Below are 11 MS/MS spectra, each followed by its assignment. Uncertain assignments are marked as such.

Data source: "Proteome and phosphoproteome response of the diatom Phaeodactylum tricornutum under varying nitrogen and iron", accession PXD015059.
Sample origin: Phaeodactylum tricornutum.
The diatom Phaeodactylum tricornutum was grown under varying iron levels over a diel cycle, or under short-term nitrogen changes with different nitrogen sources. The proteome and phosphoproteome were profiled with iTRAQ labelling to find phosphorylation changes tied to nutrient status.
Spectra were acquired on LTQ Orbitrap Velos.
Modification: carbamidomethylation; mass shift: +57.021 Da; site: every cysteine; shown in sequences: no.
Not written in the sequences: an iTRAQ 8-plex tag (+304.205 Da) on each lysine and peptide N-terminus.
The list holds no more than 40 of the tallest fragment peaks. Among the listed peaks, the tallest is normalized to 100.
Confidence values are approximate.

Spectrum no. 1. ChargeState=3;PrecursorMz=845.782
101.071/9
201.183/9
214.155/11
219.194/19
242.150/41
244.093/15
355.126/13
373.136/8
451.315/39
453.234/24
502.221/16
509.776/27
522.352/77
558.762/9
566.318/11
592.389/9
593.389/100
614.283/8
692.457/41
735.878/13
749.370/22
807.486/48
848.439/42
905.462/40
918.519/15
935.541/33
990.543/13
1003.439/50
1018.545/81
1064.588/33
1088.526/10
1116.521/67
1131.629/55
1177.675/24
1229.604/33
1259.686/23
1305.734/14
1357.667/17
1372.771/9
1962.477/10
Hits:
1) S[Phospho]SSGGSVGLIQLEQDVAAK with an M+1 precursor | 0.35
2) SSSGGS[Phospho]VGLIQLEQDVAAK with an M+1 precursor | 0.30
3) SSS[Phospho]GGSVGLIQLEQDVAAK with an M+1 precursor | 0.15
4) SS[Phospho]SGGSVGLIQLEQDVAAK with an M+1 precursor | 0.15
Same sequence; the site is what is uncertain.
Fragment assignments under the best match:
593.389: y3
1018.545: b9-H3PO4
522.352: y2
1116.521: b9
1131.629: b10-H3PO4
1003.439: b8
807.486: y5
848.439: b7-H3PO4
242.150: internal-IQ
692.457: y4
905.462: b8-H3PO4
451.315: y1
1064.588: y7
935.541: y6
1229.604: b10
1177.675: y8
1259.686: b11-H3PO4
749.370: b6-H3PO4
1357.667: b11
918.519: y6-NH3
244.093: internal-QD
1305.734: y9
355.126: internal-EQD-H2O
214.155: internal-IQ-CO
1088.526: a9
101.071: Q immonium
1372.771: b12-H3PO4
373.136: internal-EQD

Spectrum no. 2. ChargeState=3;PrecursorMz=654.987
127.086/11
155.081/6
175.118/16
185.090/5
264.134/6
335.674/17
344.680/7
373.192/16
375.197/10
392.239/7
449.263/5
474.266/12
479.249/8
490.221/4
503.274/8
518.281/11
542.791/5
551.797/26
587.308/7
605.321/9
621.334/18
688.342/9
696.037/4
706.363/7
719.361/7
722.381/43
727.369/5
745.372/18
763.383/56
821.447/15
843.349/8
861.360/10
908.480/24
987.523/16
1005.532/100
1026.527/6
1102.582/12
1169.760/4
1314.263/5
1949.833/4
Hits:
1) SGS[Phospho]STGPPSVTFVAER | 0.65
2) SGSS[Phospho]TGPPSVTFVAER | 0.30
Same sequence; the site is what is uncertain.
Fragment assignments under the best match:
1005.532: y9
763.383: b6-H3PO4
722.381: y6
551.797: y10^2
908.480: y8
621.334: y5
987.523: y9-H2O
175.118: y1
821.447: y7
1102.582: y10
474.266: y4
127.086: internal-GP-CO
518.281: b3-H3PO4
375.197: y3
861.360: b6
605.321: b4-H3PO4
503.274: y9^2
843.349: b6-H2O
392.239: b1
706.363: b5-H3PO4
155.081: internal-GP
185.090: internal-PS
449.263: b2
542.791: y10-H2O^2

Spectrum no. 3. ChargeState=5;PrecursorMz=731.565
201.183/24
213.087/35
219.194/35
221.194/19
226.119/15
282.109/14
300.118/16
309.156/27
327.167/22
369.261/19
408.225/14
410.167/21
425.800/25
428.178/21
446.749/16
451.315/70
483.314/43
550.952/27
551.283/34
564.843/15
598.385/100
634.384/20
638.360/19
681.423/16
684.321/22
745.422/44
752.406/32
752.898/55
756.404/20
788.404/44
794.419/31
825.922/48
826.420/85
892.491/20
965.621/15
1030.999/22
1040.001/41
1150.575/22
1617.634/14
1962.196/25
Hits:
1) KIDYM[Oxidation]NN[Deamidated]M[Oxidation]PDSQPAGTVEEFM[Oxidation]FK | 0.40
2) KIDYM[Oxidation]N[Deamidated]NM[Oxidation]PDSQPAGTVEEFM[Oxidation]FK | 0.30
3) KIDYM[Oxidation]NNM[Oxidation]PDSQPAGTVEEFM[Oxidation]FK with an M+1 precursor | 0.15
4) KIDYM[Oxidation]NNM[Oxidation]PDSQ[Deamidated]PAGTVEEFM[Oxidation]FK | 0.10
Deamidation and a 13C precursor both add about 1 Da.
Fragment assignments under the best match:
598.385: y2
826.420: b8^2
451.315: y1
752.898: b7^2
745.422: y3
788.404: y11^2
483.314: b3^2
1040.001: b12^2
213.087: internal-PD
425.800: b2^2
1150.575: y6
327.167: internal-PAGT
1030.999: b12-H2O^2
428.178: internal-PDSQ
892.491: y4
756.404: y11-CH4SO^2
638.360: b5^2
369.261: b1^2
681.423: y3-CH4SO
446.749: y4^2
300.118: internal-PDS
226.119: internal-QP
965.621: b3
564.843: b4^2
282.109: internal-PDS-H2O

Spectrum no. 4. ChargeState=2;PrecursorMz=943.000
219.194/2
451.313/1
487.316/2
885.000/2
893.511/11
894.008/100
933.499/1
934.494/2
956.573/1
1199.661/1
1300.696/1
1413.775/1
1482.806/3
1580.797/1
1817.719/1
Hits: no confident match

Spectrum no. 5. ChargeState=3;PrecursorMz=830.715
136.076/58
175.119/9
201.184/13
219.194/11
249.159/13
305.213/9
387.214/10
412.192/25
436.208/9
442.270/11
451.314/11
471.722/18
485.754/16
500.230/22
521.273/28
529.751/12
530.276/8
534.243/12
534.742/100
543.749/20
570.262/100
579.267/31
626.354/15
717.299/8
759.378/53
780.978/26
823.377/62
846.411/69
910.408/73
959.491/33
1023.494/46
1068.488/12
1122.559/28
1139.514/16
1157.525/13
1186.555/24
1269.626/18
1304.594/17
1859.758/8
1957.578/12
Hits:
1) HTT[Phospho]FAGSAFYISPEM[Oxidation]FQR | 0.85
2) HT[Phospho]TFAGSAFYISP[Oxidation]EMFQR | 0.05
Same sequence; the site is what is uncertain.
Monoisotopic mass: 2489.1394 Da; Explained intensity: 84%; Order taken from the database: T2-F4, P13-Q17
Fragment assignments under the best match:
534.742: b7-H2O^2
570.262: b8-H2O^2
910.408: y7
846.411: y7-CH4SO
823.377: y6
136.076: Y immonium
759.378: y6-CH4SO
1023.494: y8
959.491: y8-CH4SO
579.267: b8^2
1122.559: y9-CH4SO
412.192: y6^2
1186.555: y9
500.230: b6^2
543.749: b7^2
1269.626: y10-CH4SO
471.722: b5^2
1304.594: b9
1139.514: b8-H2O
626.354: b3-H3PO4
1157.525: b8
1068.488: b7-H2O
442.270: b1
387.214: b4-H3PO4^2
175.119: y1
305.213: whole tag
436.208: b4^2
530.276: b8-H3PO4^2

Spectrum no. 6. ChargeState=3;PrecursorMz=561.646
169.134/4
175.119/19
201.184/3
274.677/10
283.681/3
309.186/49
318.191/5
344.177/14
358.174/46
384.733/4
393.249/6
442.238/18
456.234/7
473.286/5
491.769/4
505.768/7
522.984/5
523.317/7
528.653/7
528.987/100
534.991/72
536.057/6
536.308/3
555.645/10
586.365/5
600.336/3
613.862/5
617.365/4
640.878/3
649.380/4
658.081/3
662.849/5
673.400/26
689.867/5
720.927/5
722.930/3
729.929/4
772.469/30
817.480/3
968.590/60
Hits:
1) SRS[Phospho]PVVSLNAIR | 0.98
Monoisotopic mass: 1681.9183 Da; Explained intensity: 67%; Order taken from the database: S1-R2, P4-V5, A10-I11
Fragment assignments:
528.987: p-H3PO4^3
968.590: y9
309.186: b3-H3PO4^2
358.174: b3^2
772.469: y7
673.400: y6
175.119: y1
274.677: b2^2
555.645: p-H2O^3
456.234: b5^2
505.768: b6^2
586.365: y5
662.849: b9^2
473.286: y4
613.862: b9-H3PO4^2
617.365: b3-H3PO4
649.380: b10-H3PO4^2

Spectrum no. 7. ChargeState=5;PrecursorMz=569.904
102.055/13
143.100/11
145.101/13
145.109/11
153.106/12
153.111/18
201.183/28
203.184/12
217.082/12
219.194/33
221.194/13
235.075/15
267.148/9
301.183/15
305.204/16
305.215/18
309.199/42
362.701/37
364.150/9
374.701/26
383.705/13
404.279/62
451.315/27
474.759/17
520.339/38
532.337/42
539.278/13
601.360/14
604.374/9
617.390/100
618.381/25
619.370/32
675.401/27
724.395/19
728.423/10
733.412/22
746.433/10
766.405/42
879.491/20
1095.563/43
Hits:
1) VQSM[Oxidation]LSEFFNGKEP[Oxidation]CK | 0.99
Monoisotopic mass: 2844.4918 Da; Explained intensity: 46%; Order taken from the database: S6-E7, F8-E13, P14-C15
Fragment assignments:
404.279: b1
1095.563: b7
766.405: b4
532.337: b2
362.701: y3^2
619.370: b3
451.315: y1
675.401: internal-KEP[Oxidation]
733.412: internal-NGKE
879.491: b5
724.395: y3
305.215: whole tag
601.360: b3-H2O
102.055: E immonium
604.374: internal-NGK
364.150: internal-SEF

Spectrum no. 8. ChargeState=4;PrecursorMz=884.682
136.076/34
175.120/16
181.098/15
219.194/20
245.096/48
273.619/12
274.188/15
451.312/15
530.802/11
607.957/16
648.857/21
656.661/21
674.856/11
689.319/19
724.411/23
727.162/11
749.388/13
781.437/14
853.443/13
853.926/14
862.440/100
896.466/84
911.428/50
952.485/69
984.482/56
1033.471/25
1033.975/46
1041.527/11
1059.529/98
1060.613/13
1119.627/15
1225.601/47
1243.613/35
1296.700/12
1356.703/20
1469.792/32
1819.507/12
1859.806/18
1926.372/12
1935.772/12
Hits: none found

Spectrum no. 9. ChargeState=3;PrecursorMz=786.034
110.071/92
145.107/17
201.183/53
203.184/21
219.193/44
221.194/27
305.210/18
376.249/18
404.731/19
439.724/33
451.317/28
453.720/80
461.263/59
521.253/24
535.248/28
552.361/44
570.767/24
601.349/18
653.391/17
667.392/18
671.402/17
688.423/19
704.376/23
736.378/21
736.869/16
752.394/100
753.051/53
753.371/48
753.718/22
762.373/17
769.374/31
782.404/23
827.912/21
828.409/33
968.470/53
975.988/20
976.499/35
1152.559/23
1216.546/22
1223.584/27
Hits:
1) SS[Phospho]PIHYATM[Oxidation]GEDDTK | 0.80
2) S[Phospho]SPIHYATM[Oxidation]GEDDTK | 0.20
Same sequence; the site is what is uncertain.
Fragment assignments under the best match:
110.071: H immonium
453.720: b5^2
461.263: b2-H3PO4
968.470: y6
753.371: p-H3PO4^3
552.361: y2
769.374: b4
451.317: y1
535.248: b6^2
1223.584: b8-H2O
570.767: b7^2
782.404: y4
1152.559: y8-CH4SO
753.718: p-H3PO4^3 13C
1216.546: y8
404.731: b5-H3PO4^2
305.210: whole tag
667.392: y3
671.402: b4-H3PO4

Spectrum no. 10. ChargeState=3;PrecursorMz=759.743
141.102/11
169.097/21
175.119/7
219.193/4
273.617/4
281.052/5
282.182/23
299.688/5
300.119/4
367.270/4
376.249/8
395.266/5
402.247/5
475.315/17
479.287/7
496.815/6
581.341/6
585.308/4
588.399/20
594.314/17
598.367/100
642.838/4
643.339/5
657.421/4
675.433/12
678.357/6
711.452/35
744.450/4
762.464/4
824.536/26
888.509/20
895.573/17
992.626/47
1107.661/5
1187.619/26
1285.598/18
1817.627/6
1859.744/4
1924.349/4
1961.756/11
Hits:
1) AVLSSGS[Phospho]PSDPALLPVVQR | 0.90
2) AVLSSGSPS[Phospho]DPALLPVVQR | 0.05
Same sequence; the site is what is uncertain.
Monoisotopic mass: 2276.2084 Da; Explained intensity: 84%; Order taken from the database: G6-S9, P15-V16, V17-Q18
Fragment assignments under the best match:
598.367: y5
992.626: y9
711.452: y6
1187.619: b10-H3PO4
824.536: y7
282.182: internal-PAL
169.097: internal-PA
888.509: b7-H3PO4
588.399: b3
1285.598: b10
475.315: b2
895.573: y8
675.433: b4
141.102: internal-PA-CO
376.249: b1
175.119: y1
496.815: y9^2
581.341: y5-NH3
402.247: y3
299.688: y5^2
395.266: internal-PALL
1107.661: y10
762.464: b5
744.450: b5-H2O
657.421: b4-H2O
300.119: internal-PSD

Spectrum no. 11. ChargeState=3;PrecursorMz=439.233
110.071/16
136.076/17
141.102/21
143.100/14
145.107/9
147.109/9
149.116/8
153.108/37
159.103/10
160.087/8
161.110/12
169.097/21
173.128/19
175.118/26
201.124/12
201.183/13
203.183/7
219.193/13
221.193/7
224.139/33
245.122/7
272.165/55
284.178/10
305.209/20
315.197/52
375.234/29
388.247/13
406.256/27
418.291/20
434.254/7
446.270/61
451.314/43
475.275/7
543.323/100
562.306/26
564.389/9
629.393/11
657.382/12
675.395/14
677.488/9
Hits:
1) TS[Phospho]SLPAISR | 0.60
2) TSS[Phospho]LPAISR | 0.35
Same sequence; the site is what is uncertain.
Fragment assignments under the best match:
543.323: y5
446.270: y4
272.165: y5^2
375.234: y3
406.256: b1
175.118: y1
562.306: b3-H3PO4
169.097: internal-PA
141.102: internal-PA-CO
305.209: whole tag
173.128: internal-SL-CO
675.395: b4-H3PO4
201.124: internal-SL
245.122: y2-NH3